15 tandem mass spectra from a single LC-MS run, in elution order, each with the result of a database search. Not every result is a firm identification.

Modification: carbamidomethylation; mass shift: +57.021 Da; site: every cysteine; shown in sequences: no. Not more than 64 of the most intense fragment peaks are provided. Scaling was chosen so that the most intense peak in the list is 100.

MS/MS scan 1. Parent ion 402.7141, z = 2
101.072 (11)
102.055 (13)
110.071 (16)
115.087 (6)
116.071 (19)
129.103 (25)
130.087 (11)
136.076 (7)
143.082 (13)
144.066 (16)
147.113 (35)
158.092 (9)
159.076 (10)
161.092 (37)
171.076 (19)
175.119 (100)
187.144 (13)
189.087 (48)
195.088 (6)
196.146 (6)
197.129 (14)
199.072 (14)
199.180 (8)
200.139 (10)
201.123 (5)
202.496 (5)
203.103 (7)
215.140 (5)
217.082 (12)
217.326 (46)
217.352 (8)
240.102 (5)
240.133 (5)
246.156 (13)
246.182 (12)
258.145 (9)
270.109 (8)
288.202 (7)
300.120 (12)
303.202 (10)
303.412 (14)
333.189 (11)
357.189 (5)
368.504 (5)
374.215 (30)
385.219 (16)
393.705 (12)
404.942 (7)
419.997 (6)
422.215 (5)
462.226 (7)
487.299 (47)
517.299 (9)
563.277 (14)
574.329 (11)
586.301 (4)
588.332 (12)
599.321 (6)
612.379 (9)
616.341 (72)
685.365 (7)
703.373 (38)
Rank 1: TSEIQAR - 0.99
Explained intensity: 51%
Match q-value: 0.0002
Order taken from the database: none
Annotation:
m/z 101.07: immonium Q
m/z 102.06: immonium E
m/z 158.09: y1-NH3
m/z 161.09: a2
m/z 171.08: b2-H2O
m/z 175.12: y1
m/z 189.09: b2
m/z 199.07: int SE-H2O
m/z 217.08: int SE
m/z 246.16: y2
m/z 300.12: b3-H2O
m/z 357.19: y3-NH3
m/z 374.22: y3
m/z 393.71: prec-H2O²⁺
m/z 487.30: y4
m/z 599.32: y5-NH3
m/z 616.34: y5
m/z 685.37: y6-H2O
m/z 703.37: y6

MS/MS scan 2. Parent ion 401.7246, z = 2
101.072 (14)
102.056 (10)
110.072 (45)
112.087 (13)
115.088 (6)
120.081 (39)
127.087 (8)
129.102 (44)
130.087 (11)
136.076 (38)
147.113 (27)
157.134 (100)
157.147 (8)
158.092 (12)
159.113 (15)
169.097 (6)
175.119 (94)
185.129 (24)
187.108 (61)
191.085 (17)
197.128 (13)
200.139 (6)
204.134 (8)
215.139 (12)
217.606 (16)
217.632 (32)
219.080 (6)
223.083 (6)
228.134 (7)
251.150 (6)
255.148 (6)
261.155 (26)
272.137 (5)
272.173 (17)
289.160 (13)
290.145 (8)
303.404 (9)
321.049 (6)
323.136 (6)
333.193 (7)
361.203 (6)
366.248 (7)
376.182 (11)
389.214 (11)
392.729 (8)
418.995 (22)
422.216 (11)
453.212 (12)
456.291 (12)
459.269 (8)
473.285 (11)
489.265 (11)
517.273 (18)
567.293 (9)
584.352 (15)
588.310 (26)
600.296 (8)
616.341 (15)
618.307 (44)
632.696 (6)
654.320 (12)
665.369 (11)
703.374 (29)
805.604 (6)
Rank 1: VSVQVDR - 0.99
Explained intensity: 26%
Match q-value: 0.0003
Order taken from the database: none
Annotation:
m/z 101.07: immonium Q
m/z 112.09: immonium R-NH3
m/z 158.09: y1-NH3
m/z 159.11: a2
m/z 169.10: b2-H2O
m/z 175.12: y1
m/z 187.11: b2
m/z 272.14: y2-H2O
m/z 290.15: y2
m/z 389.21: y3
m/z 517.27: y4
m/z 616.34: y5
m/z 703.37: y6

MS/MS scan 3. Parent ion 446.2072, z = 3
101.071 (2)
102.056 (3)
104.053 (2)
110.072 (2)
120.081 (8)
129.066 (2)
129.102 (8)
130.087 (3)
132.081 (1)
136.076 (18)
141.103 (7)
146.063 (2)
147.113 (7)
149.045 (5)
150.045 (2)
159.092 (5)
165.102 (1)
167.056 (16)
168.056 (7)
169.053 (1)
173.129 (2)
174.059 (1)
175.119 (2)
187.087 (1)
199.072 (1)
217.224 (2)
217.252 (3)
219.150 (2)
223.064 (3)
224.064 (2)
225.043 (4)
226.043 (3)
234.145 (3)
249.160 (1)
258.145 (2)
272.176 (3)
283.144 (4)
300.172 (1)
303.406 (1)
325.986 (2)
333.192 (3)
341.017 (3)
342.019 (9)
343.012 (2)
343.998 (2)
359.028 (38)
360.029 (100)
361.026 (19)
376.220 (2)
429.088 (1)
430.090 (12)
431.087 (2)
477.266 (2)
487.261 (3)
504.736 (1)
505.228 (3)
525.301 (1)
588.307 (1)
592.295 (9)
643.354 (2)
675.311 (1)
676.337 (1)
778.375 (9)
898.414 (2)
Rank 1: YFQDEEYKSK - 0.90
Explained intensity: 17%
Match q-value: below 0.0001
Order taken from the database: Y1-Q3, D4-E6, Y7-K8
Annotation:
m/z 101.07: immonium Q
m/z 102.06: immonium E
m/z 120.08: immonium F
m/z 129.10: y1-H2O
m/z 130.09: y1-NH3
m/z 136.08: immonium Y
m/z 147.11: y1
m/z 234.15: y2
m/z 283.14: a2
m/z 504.74: y8-H2O²⁺
m/z 505.23: y8-NH3²⁺
m/z 525.30: y4
m/z 898.41: y7

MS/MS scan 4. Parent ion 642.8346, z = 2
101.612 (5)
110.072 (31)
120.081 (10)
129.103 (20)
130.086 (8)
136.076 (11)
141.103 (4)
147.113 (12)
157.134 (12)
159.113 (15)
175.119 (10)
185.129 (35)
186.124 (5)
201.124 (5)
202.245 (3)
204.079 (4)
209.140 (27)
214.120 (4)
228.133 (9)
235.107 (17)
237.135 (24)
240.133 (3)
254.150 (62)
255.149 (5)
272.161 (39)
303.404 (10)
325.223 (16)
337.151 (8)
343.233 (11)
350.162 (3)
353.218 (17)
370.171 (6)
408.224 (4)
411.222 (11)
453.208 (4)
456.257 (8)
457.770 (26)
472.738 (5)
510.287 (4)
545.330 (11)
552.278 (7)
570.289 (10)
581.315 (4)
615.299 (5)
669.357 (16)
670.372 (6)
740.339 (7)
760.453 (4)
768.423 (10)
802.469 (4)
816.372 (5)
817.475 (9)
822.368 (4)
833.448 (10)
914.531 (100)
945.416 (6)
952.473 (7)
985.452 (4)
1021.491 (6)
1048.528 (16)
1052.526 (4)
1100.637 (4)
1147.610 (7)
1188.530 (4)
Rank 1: HVMDGSLPTSLK - 0.90
Explained intensity: 22%
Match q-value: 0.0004
Order taken from the database: M3-D4, G5-L7, P8-L11
Annotation:
m/z 110.07: immonium H
m/z 129.10: y1-H2O
m/z 130.09: y1-NH3
m/z 147.11: y1
m/z 209.14: a2
m/z 237.14: b2
m/z 350.16: b3-H2O
m/z 545.33: y5
m/z 740.34: b7
m/z 802.47: y8
m/z 1048.53: y10
m/z 1147.61: y11

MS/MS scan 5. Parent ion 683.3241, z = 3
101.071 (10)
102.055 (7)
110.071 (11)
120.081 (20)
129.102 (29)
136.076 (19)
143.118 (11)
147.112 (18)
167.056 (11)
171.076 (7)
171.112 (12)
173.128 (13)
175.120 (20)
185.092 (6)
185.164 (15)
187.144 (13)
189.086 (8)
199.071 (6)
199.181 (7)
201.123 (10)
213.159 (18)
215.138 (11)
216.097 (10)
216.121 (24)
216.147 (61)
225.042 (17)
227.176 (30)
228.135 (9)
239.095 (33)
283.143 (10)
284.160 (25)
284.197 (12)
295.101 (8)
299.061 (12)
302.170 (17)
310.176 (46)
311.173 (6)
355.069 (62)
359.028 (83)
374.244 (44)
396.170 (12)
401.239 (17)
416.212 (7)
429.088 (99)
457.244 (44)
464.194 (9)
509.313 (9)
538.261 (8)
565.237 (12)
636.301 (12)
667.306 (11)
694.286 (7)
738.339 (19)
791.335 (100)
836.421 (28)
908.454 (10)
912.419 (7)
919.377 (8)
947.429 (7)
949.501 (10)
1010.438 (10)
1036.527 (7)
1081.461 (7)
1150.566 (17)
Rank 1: TSLVIVESADNQPETCER - 0.99
Explained intensity: 21%
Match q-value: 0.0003
Order taken from the database: T1-S2, I5-N11, C16-E17
Annotation:
m/z 101.07: immonium Q
m/z 102.06: immonium E
m/z 171.08: b2-H2O
m/z 175.12: y1
m/z 189.09: b2
m/z 284.16: b3-H2O
m/z 302.17: b3
m/z 396.17: y6²⁺
m/z 401.24: b4
m/z 464.19: y3
m/z 565.24: y4
m/z 694.29: y5
m/z 791.34: y6
m/z 919.38: y7
Likely also present: ITNSLTVLCSEK (2+), giving y1 147.11, b2 215.14, b4 416.21, y5 636.30, y7 836.42, y8 949.50, y9 1036.53

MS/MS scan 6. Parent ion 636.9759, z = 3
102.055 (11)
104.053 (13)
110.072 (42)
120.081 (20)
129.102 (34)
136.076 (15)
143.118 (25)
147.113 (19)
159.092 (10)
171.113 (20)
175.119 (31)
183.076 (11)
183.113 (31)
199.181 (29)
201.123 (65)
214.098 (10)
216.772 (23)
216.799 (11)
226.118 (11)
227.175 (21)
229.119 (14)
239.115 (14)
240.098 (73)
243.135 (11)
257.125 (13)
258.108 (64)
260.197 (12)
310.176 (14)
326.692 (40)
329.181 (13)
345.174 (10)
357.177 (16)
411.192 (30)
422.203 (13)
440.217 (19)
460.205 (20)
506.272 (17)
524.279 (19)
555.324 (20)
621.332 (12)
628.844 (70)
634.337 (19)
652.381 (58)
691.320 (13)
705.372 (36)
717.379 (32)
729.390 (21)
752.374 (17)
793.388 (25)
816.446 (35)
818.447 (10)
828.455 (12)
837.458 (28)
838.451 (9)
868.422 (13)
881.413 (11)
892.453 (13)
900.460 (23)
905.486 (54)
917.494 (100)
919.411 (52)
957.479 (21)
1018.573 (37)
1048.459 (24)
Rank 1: LREQEEDKEMADFLR - 0.90
Explained intensity: 7%
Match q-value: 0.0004
Order taken from the database: L1-K8, A11-L14
Annotation:
m/z 102.06: immonium E
m/z 104.05: immonium M
m/z 120.08: immonium F
m/z 175.12: y1
m/z 621.33: y5
m/z 752.37: y6
m/z 881.41: y7
Likely also present: QQISLATQMVR (2+), giving b2 257.13, y5 634.34, y6 705.37, y8 905.49, y9 1018.57

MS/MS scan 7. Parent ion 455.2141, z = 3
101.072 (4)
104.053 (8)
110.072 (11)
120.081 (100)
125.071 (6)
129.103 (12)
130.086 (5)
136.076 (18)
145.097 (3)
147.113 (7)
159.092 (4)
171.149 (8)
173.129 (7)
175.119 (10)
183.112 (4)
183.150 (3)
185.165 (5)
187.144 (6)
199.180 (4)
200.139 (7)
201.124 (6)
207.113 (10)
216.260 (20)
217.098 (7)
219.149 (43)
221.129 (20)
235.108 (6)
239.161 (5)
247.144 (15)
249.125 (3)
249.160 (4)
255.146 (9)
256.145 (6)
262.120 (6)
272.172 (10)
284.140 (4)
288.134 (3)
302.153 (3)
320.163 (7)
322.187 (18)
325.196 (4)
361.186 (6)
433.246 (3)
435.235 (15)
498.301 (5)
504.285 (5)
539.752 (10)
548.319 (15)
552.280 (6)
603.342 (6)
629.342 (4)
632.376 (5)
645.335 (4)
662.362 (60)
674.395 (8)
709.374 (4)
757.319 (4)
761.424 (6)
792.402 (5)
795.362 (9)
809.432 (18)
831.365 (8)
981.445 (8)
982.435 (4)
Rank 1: GDIPWDDKDFR - 0.99
Explained intensity: 25%
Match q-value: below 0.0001
Order taken from the database: G1-I3, D6-D9
Annotation:
m/z 120.08: immonium F
m/z 159.09: immonium W
m/z 175.12: y1
m/z 322.19: y2
m/z 539.75: y8²⁺
m/z 757.32: int PWDDKD
m/z 795.36: y6
m/z 981.45: y7
Likely also present: VFNLYPR (2+), giving b2 247.14, y2 272.17, b3 361.19, y3 435.24, y4 548.32, y5 662.36, y6 809.43

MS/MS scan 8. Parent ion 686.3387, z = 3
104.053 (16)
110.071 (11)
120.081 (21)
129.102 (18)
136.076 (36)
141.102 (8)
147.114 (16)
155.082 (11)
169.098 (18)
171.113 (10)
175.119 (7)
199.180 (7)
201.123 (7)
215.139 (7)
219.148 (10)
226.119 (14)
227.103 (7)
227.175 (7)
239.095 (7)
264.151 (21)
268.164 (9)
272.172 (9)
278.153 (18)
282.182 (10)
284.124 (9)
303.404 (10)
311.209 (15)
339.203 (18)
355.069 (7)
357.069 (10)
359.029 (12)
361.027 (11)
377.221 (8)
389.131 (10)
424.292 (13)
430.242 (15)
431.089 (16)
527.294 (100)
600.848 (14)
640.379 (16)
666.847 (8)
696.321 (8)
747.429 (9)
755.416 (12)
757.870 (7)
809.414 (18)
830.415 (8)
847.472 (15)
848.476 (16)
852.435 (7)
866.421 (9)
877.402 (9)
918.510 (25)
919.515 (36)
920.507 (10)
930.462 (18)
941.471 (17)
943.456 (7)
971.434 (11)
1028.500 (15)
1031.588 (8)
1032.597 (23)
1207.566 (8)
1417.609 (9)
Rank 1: GPEPESVIGYSGEDLPSAPR - 0.90
Explained intensity: 33%
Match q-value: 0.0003
Order taken from the database: G1-P2, P4-V7, I8-G9, G12-D14, S17-A18
Annotation:
m/z 136.08: immonium Y
m/z 155.08: b2
m/z 175.12: y1
m/z 264.15: y5²⁺
m/z 272.17: y2
m/z 284.12: b3
m/z 389.13: int SGED
m/z 430.24: y4
m/z 527.29: y5
m/z 640.38: y6
m/z 696.32: b7
m/z 866.42: b9
m/z 941.47: y9
m/z 943.46: y18-NH3²⁺
m/z 1028.50: y10
m/z 1417.61: b14
Likely also present: LGPALATGNVVVMK (2+), giving y1 147.11, b2 171.11, b3 268.16, y2 278.15, b4 339.20, y3 377.22, y8 847.47, y9 918.51, y10 1031.59

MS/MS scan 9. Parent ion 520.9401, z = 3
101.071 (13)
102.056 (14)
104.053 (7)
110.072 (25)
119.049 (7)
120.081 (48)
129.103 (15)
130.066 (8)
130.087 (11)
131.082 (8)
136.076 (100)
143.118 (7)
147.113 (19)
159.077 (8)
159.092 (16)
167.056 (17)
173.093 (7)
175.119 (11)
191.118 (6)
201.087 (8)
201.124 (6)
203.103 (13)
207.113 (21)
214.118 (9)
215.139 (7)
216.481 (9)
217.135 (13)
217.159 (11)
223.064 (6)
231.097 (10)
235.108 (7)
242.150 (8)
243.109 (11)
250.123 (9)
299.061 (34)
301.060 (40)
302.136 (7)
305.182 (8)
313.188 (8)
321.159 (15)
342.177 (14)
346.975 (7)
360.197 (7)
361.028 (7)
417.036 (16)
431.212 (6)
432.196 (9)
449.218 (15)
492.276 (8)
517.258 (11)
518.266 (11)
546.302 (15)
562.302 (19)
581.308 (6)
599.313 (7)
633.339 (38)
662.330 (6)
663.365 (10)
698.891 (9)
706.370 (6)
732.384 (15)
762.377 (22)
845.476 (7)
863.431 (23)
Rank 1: HLNINNMPVYAFK - 0.50 or LQEIEGPSVSIMEK isolated at M+1 - 0.05
The fragments do not clearly separate these candidates.
Annotation, taking the likeliest candidate:
m/z 104.05: immonium M
m/z 110.07: immonium H
m/z 120.08: immonium F
m/z 129.10: y1-H2O
m/z 130.09: y1-NH3
m/z 136.08: immonium Y
m/z 147.11: y1
m/z 342.18: int NIN
m/z 517.26: b9²⁺
m/z 706.37: b6

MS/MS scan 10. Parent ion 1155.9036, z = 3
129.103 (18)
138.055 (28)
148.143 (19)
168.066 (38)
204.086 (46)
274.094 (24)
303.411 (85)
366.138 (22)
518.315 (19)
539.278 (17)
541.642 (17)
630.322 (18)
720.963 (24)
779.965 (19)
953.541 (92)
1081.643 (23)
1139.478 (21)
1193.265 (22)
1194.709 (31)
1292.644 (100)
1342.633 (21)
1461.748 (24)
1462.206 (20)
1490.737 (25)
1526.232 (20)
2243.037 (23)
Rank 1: ISENYSDKSDIENADESSSSILKPLISPAAER - 0.60
Annotation:
m/z 630.32: y6
m/z 953.54: y9
m/z 1081.64: y10
m/z 1139.48: b10
m/z 1194.71: y11
m/z 1462.21: b27²⁺

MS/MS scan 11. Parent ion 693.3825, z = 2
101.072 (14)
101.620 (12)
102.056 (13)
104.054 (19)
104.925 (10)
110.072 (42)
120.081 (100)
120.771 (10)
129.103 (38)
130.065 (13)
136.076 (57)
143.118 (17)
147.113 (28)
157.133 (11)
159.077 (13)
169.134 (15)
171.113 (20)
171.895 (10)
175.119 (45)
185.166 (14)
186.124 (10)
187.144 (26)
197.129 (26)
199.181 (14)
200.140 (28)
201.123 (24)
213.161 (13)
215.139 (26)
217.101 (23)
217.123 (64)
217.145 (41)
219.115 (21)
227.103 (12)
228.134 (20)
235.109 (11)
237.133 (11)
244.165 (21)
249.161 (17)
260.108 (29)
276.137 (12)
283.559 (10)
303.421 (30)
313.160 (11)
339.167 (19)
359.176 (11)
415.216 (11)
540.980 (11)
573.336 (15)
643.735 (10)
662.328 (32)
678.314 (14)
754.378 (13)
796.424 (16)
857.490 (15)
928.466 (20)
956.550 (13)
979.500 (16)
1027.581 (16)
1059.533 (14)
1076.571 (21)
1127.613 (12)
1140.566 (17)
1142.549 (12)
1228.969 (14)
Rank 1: MQVAVQAAEGLLR - 0.90
Explained intensity: 15%
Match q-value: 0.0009
Order taken from the database: M1-Q2, Q6-E9, G10-L12
Annotation:
m/z 101.07: immonium Q
m/z 102.06: immonium E
m/z 104.05: immonium M
m/z 175.12: y1
m/z 260.11: b2
m/z 359.18: b3
m/z 857.49: y8
m/z 928.47: b9
m/z 956.55: y9
m/z 1027.58: y10

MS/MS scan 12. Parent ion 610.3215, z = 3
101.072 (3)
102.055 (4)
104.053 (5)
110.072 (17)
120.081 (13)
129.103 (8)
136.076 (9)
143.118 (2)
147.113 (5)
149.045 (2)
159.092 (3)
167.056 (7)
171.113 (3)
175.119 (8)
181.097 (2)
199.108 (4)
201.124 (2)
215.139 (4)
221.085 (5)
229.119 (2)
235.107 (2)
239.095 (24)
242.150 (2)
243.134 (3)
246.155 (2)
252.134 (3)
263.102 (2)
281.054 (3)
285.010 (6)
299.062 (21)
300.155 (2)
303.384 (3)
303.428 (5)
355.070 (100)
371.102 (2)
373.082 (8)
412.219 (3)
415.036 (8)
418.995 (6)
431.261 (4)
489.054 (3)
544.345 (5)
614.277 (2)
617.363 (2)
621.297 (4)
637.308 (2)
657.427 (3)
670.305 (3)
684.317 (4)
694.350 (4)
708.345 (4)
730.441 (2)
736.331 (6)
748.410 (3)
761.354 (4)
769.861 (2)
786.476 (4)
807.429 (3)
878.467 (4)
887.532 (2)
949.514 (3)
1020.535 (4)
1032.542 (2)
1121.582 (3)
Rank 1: LQEQNAIDMEIIVNAK - 0.90
Explained intensity: 12%
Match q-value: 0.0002
Order taken from the database: L1-Q2, E3-I7, D8-M9, V13-A15
Annotation:
m/z 101.07: immonium Q
m/z 102.06: immonium E
m/z 104.05: immonium M
m/z 129.10: y1-H2O
m/z 147.11: y1
m/z 201.12: y2-NH3
m/z 242.15: b2
m/z 431.26: y4
m/z 544.35: y5
m/z 657.43: y6
m/z 786.48: y7
m/z 1032.54: y9

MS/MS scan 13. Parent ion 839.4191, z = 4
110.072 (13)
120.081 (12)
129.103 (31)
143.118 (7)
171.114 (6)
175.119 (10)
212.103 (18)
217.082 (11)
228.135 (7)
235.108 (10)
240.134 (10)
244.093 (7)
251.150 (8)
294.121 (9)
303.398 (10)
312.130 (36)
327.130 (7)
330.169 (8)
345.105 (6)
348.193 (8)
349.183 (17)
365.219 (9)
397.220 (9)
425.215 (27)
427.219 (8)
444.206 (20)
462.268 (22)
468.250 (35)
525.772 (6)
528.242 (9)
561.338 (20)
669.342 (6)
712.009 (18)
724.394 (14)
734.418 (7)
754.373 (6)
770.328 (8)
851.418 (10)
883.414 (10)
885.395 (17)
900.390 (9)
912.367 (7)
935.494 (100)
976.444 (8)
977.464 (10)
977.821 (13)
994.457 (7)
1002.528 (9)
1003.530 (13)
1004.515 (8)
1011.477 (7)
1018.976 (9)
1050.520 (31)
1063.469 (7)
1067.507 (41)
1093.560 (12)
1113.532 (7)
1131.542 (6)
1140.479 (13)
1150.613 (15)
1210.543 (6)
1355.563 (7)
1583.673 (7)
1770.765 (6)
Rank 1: SSHLPTEVIEKPPAVPVSFEFSDAKDENER - 0.90
Explained intensity: 31%
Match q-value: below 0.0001
Order taken from the database: S1-H3, P5-V8, I9-E10, P13-V15, P16-E20, D23-E29
Annotation:
m/z 110.07: immonium H
m/z 120.08: immonium F
m/z 175.12: y1
m/z 294.12: b3-H2O
m/z 312.13: b3
m/z 365.22: int PPAV
m/z 397.22: a4
m/z 425.22: b4
m/z 427.22: int PTEV
m/z 669.34: int PTEVIE
m/z 712.01: y19³⁺
m/z 851.42: b8
m/z 885.40: y15²⁺
m/z 976.44: y8
m/z 1018.98: y18²⁺
m/z 1063.47: y9
m/z 1067.51: y19²⁺
m/z 1093.56: b10
m/z 1131.54: y20²⁺
m/z 1210.54: y10
Likely also present: TDLNPDNLQGGDDLDPNYVLSSR (3+), giving b2 217.08, b3 330.17, y3 349.18, b4 444.21, y4 462.27, y5 561.34, y6 724.39, b7 770.33, b8 883.41, y8 935.49, b9 1011.48, y9 1050.52, b13 1355.56, b15 1583.67

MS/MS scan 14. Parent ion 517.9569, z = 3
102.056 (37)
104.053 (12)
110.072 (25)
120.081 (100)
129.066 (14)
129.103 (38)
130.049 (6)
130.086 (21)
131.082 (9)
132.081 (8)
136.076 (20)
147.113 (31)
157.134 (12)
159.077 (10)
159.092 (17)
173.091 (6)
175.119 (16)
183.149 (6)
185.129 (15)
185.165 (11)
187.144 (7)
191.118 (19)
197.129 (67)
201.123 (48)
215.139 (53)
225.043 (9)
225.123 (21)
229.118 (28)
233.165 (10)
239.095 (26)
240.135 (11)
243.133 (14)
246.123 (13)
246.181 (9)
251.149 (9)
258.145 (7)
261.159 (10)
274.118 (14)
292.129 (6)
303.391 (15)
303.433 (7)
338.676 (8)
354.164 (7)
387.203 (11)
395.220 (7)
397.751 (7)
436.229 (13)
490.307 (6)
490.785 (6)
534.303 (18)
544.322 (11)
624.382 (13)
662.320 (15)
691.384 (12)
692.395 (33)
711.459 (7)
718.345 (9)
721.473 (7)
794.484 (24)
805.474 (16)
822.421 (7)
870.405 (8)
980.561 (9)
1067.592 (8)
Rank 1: ELEISWGLHQIVK - 0.99
Explained intensity: 35%
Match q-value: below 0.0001
Order taken from the database: E1-L2, E3-I4, G7-L8, H9-I11
Annotation:
m/z 102.06: a1
m/z 110.07: immonium H
m/z 129.10: y1-H2O
m/z 130.09: y1-NH3
m/z 147.11: y1
m/z 159.09: immonium W
m/z 215.14: a2
m/z 225.12: b2-H2O
m/z 243.13: b2
m/z 246.18: y2
m/z 354.16: b3-H2O
m/z 387.20: int ISW
m/z 397.75: y7²⁺
m/z 436.23: int GLHQ
m/z 490.79: y8²⁺
m/z 534.30: y9²⁺
m/z 624.38: y5
m/z 794.48: y7
m/z 980.56: y8
m/z 1067.59: y9

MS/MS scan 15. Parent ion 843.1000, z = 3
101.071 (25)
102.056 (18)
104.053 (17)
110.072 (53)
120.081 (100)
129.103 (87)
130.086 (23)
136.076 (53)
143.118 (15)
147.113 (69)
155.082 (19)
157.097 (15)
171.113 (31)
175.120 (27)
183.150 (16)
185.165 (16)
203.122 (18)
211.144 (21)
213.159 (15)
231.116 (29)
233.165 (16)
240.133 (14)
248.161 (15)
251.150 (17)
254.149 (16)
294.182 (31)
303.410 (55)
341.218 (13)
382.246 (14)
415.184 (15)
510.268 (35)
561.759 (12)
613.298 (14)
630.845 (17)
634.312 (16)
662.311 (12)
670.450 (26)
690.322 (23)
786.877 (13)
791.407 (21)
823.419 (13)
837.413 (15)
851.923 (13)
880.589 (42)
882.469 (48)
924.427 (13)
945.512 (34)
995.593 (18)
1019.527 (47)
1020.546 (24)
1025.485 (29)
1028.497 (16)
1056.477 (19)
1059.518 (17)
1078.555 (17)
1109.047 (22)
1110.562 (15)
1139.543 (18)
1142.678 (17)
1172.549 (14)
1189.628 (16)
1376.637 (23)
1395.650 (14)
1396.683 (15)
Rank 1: GVGPVKENDEIEAGIHGLVSMTFK - 0.99
Explained intensity: 55%
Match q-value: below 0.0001
Order taken from the database: G1-V2, G3-P4, K6-E10, I11-E12, L18-V19, S20-T22
Annotation:
m/z 102.06: immonium E
m/z 104.05: immonium M
m/z 110.07: immonium H
m/z 120.08: immonium F
m/z 129.10: a2
m/z 130.09: y1-NH3
m/z 143.12: int GI-CO
m/z 147.11: y1
m/z 155.08: int GP
m/z 157.10: b2
m/z 171.11: int GI
m/z 185.17: int LV-CO
m/z 213.16: int LV
m/z 251.15: int IH
m/z 254.15: int VGP
m/z 294.18: y2
m/z 382.25: int GPVK
m/z 510.27: y9²⁺
m/z 613.30: y5
m/z 630.85: y12²⁺
m/z 634.31: b12²⁺
m/z 823.42: b16²⁺
m/z 837.41: prec-NH3³⁺
m/z 851.92: b17²⁺
m/z 882.47: y8
m/z 1019.53: y9
m/z 1025.49: b10
m/z 1059.52: y19²⁺
m/z 1109.05: y20²⁺
m/z 1189.63: y11
m/z 1395.65: b14

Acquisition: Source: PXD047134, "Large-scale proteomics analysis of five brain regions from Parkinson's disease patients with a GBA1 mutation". Species sampled: Homo sapiens. Experimental condition: material: brain tissue; clinical group: idiopathic Parkinson's disease. Protein cleavage by trypsin. Mass spectrometer: Q Exactive HF. Fragmentation method: HCD.